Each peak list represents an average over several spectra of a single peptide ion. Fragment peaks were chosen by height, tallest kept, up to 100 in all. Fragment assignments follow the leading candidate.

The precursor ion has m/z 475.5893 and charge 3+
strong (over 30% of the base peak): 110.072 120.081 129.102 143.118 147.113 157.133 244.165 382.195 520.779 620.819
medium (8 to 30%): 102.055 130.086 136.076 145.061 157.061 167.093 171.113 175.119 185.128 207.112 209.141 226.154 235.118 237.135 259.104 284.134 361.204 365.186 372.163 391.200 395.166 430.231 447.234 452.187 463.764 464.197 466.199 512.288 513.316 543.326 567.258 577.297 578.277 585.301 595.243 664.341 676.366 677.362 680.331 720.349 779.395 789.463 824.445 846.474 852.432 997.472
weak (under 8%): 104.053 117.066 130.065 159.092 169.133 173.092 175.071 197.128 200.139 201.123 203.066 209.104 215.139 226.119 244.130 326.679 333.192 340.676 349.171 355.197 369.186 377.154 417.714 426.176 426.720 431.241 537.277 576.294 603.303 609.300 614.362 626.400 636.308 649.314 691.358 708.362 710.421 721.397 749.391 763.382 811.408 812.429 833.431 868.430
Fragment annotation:
mz,ion
102.055,Imm-E
110.072,Imm-H
120.081,Imm-F
129.102,y1-H2O
130.086,y1-NH3
143.118,GI-CO internal
147.113,y1
157.133,a2
171.113,GI internal
185.128,b2
226.154,y2-H2O
244.165,y2
355.197,y3-H2O
377.154,AEH[Carbamidomethyl]-H2O internal
395.166,AEH[Carbamidomethyl] internal
430.231,y4
431.241,y4 M+1
452.187,AEH[Carbamidomethyl]G internal
520.779,y9²⁺
576.294,y10-H2O²⁺
577.297,y5
585.301,y10²⁺
620.819,y11²⁺
636.308,b6
676.366,y6
677.362,y12²⁺
721.397,a7
749.391,b7
846.474,y8
Interpretation: ALAEH[Carbamidomethyl]GIVFGEPK
Confidence in the match: firm
Also possible: none close
PTMs: carbamidomethylation on H5; Bond coverage: 11 of 12; Protein match: Dihydrolipoyl dehydrogenase (lpdA, P0A9P0); Protein positions: 68-80; Protein's organism: Escherichia coli; Order taken from the database: G10-E11

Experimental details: The sample was sourced from Escherichia coli. Tandem mass spectra were obtained by HCD.